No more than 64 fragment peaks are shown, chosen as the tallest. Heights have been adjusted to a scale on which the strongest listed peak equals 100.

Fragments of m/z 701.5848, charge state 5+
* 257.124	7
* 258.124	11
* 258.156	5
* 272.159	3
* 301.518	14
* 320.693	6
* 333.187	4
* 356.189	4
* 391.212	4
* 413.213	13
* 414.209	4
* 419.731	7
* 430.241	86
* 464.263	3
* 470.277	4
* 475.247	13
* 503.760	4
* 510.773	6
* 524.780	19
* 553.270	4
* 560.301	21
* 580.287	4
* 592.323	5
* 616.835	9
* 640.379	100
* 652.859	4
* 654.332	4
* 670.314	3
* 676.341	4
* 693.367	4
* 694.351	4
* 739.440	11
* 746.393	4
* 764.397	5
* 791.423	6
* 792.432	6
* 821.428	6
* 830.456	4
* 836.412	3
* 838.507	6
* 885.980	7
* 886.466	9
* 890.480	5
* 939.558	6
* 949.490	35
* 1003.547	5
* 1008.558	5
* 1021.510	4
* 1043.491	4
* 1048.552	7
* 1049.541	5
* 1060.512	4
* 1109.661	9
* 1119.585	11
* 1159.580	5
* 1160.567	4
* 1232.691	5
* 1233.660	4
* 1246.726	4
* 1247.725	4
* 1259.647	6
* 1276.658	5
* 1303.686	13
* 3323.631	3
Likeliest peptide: IAAAHGATAGQVALAWVQQQADVHGLTVVPIPGTR (prob. 99%)
Theoretical neutral mass: 3502.8797 Da; Mass error: +2.3 ppm; Matched intensity: 75%; Backbone bonds with an ion: 19 of 34; Neutral mass: 3502.888 Da
Peak assignments: 640.379 [y6]; 430.241 [y4]; 949.490 [b11]; 560.301 [b13++]; 524.780 [b12++]; 1303.686 [b15]; 475.247 [b11++]; 413.213 [y4-NH3]; 739.440 [y7]; 258.124 [int(AW)]; 1119.585 [b13]; 1109.661 [y11]; 616.835 [b14++]; 1048.552 [b12]; 257.124 [int(QQ)]; 885.980 [y17-NH3++]; 320.693 [y6++]; 821.428 [b10]; 838.507 [y8]; 939.558 [y9]; 258.156 [y2-H2O]; 764.397 [b9]; 592.323 [b7]; 1232.691 [b14]; 470.277 [y9++]; 746.393 [b9-H2O]; 1247.725 [y12 isotope]; 693.367 [b8]; 830.456 [y16++]; 1246.726 [y12]; 333.187 [y3]; 272.159 [int(GLT)]; 464.263 [b5]

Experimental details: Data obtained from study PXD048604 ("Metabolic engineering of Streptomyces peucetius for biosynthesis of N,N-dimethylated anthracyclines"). The sample under study is from Streptomyces peucetius subsp. caesius. Digestion protease: trypsin. These are HCD spectra acquired on Q Exactive HF.